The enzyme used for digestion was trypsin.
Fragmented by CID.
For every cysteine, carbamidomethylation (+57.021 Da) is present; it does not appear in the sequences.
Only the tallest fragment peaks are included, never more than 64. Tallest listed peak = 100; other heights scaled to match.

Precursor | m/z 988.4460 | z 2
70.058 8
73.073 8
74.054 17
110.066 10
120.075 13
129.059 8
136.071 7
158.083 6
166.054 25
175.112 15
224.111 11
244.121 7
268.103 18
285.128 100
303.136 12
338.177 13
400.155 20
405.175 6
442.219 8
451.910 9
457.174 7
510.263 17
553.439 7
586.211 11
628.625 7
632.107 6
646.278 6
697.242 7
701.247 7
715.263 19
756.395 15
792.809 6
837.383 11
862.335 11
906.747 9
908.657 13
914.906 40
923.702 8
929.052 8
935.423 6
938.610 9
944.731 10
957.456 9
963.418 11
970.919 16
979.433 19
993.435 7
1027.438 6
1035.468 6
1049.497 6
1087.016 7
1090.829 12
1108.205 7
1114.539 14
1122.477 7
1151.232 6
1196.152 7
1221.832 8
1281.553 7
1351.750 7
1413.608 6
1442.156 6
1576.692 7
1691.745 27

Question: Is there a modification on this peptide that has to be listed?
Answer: Yes (deamidation on N3).

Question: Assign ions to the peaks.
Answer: 338.177 is y2 +YR, 510.263 is y4 +AT, 756.395 is y6 +FV, 1114.539 is y10, 1576.692 is y14, 1691.745 is y15 +N[Deamidated], 914.906 is y16++ +H, 285.128 is b2 +FH, 400.155 is b3 +N[Deamidated], 457.174 is b4 +G, 586.211 is b5 +E, 715.263 is b6 +E, 862.335 is b7 +F, 837.383 is y15-H2O++, 697.242 is b6-H2O, 979.433 is precursor-H2O++, 405.175 is AADF internal

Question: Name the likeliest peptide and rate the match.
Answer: FHN[Deamidated]GEEFTAADFVATYR, probability 99%

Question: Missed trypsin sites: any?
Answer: Zero missed sites.

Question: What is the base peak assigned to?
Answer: You are looking at b2 at m/z 285.128, which corresponds to the first 2 residues (FH), charge 1+.

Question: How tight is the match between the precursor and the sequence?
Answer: The calculated m/z is 988.4447, so the error is +1.3 ppm.

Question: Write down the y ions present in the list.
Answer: y2, y4, y6, y10, y14, y15 and y16.